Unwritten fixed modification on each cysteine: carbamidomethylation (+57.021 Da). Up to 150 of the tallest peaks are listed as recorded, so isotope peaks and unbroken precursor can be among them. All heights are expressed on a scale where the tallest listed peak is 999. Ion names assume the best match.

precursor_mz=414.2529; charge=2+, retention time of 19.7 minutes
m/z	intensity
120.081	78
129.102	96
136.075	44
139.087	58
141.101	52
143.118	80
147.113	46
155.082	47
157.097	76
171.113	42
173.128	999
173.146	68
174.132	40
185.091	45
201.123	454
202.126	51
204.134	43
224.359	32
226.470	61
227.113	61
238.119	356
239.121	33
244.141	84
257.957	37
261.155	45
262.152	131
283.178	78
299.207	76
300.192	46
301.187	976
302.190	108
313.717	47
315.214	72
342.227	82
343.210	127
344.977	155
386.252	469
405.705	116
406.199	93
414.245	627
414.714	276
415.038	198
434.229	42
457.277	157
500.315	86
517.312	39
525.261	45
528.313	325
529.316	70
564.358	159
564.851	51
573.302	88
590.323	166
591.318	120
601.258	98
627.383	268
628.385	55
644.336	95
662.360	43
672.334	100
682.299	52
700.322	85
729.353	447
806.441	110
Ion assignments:
y(1)	147.113
y(2)	204.134
y(3)	301.187
y(5)	457.277
y(6)	528.313
y(7)	627.383
b(2)	201.123
b(3)	300.192
y(1)-H2O	129.102
y(3)-H2O	283.178
a(2)	173.128
int(VA-CO)	143.118
int(PG)	155.082
int(GV)	157.097
int(VA)	171.113
a(2) iso1	174.132
b(2) iso1	202.126
y(3) iso1	302.190
y(6) iso1	529.316
y(7) iso1	628.385
Ranking:
- SLVAGVPGK: very strong
Calculated mass: 826.4913 Da
Precursor mass error: -0.0 ppm
Intensity explained: 43%
Measured neutral mass: 826.491 Da
Residues whose order the peaks leave open: S1-L2, G5-V6

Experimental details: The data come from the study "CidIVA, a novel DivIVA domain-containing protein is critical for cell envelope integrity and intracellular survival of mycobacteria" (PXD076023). Recorded for this sample: organism: Mycobacterium smegmatis; material: cell lysate immunoprecipitate; treatment: anti-FLAG pull-down; time: 12 h growth. The digestion used trypsin. Which instrument and fragmentation? orbitrap and HCD.